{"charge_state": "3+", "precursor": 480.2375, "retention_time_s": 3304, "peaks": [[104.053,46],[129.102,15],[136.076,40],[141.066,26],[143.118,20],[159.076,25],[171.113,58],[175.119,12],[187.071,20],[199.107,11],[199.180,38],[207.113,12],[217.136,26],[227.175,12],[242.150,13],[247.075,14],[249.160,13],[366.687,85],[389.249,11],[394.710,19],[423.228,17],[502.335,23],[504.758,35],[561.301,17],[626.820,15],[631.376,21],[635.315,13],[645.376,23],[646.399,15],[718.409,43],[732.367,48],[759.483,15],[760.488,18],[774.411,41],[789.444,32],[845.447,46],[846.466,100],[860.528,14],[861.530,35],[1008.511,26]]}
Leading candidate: ADMLYAEIDRNK, 0.99
Modifications: none | Chemical formula: C61H99N17O21S | Precursor mass error: -1.1 ppm | Bond coverage: 5 of 11 | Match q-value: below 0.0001 | Stretches of unproven order: A1-D2, E7-K12
Labelled peaks: 104.053 [Imm-M], 129.102 [y1-H2O], 136.076 [Imm-Y], 159.076 [a2], 187.071 [b2], 423.228 [y7++], 504.758 [y8++], 561.301 [y9++], 626.820 [y10++], 774.411 [y6], 845.447 [y7], 1008.511 [y8]
Probable co-eluting peptide: LGASEITLR (2+), giving 171.113 [b2], 175.119 [y1], 242.150 [b3], 389.249 [y3], 502.335 [y4], 631.376 [y5], 718.409 [y6], 789.444 [y7], 846.466 [y8]

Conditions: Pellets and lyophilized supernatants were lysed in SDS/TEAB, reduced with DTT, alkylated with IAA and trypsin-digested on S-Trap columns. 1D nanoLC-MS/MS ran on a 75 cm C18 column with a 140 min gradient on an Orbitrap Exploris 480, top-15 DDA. Protease for the digest: trypsin. The mass spectrometer used was Orbitrap Exploris 480, with HCD as the fragmentation method.